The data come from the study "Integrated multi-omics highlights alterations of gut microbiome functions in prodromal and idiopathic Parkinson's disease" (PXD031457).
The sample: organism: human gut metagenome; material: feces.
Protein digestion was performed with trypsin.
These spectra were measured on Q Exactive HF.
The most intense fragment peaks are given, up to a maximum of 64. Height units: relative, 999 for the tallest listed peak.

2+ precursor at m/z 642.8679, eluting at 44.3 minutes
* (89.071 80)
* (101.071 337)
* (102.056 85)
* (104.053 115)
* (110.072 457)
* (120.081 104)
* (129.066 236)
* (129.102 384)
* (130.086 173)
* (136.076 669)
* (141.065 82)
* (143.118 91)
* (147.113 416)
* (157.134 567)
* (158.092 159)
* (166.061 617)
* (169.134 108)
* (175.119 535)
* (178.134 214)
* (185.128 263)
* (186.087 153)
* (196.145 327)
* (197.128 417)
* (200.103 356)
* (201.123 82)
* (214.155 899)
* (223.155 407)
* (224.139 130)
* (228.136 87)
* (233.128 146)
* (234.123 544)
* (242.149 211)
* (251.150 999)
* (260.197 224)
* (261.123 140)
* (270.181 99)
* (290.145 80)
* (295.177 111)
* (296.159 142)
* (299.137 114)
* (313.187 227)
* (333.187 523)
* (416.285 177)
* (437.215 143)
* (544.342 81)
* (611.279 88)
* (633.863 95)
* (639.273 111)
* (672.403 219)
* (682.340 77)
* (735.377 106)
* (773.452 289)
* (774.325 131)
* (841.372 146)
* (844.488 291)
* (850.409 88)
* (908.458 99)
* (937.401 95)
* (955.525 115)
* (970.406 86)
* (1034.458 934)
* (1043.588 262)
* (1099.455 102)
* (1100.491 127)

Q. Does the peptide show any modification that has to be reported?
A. No, there is none to report.

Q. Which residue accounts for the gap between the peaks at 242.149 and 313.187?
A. A difference of 71.038 is observed; it matches alanine (A), residue mass 71.037.

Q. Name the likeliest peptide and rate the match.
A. QIAQATGAQGVIK
Posterior probability: 99%

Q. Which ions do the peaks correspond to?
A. 214.155 a2+ | 147.113 y1+ | 129.102 y1-H2O+ | 101.071 a1+ | 844.488 y9+ | 773.452 y8+ | 1043.588 y11+ | 313.187 b3+ | 260.197 y2+ | 672.403 y7+ | 242.149 b2+ | 416.285 y4+ | 130.086 y1-NH3+ | 296.159 b3-NH3+ | 224.139 b2-H2O+ | 955.525 y10-NH3+ | 295.177 b3-H2O+ | 270.181 int(GVI) | 908.458 b10-H2O+ | 633.863 parent-H2O++ | 544.342 y5+

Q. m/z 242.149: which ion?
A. The m/z 242.149 peak is b2+, meaning the first 2 residues (QI), charge 1+.

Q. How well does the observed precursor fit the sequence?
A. Theory gives m/z 642.8672; the error is then +1.2 ppm.

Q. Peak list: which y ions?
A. y1, y2, y4, y5, y7, y8, y9 and y11.

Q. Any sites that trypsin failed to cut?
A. The peptide contains none.